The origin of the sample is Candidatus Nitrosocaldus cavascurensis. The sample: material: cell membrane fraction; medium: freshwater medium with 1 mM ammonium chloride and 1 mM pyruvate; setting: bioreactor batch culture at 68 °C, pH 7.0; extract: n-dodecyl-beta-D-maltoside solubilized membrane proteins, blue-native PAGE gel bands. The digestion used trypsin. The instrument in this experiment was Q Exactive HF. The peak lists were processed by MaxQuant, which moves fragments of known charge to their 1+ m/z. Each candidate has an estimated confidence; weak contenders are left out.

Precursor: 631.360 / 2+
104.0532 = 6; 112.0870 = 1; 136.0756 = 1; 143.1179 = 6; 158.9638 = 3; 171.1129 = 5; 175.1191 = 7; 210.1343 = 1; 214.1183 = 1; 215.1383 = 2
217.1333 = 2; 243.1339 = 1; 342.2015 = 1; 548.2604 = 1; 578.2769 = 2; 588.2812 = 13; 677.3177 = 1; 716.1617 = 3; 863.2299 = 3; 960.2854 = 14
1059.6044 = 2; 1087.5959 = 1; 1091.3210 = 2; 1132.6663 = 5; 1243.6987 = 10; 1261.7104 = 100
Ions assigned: y1 +R 175.1191 | y10 1132.6663 | b2 +EI 243.1339 | b3 +V 342.2015 | b10 1087.5959 | y6-NH3 677.3177 | a2 215.1383 | a10 1059.6044 | p 1261.7104 | R-NH3 immonium 112.0870
Interpretation: EIVLLPESLAR, carrying a sodium ion in place of a proton (+21.982 Da) at an undetermined site - low, 40%
Observed mass: 1260.705 Da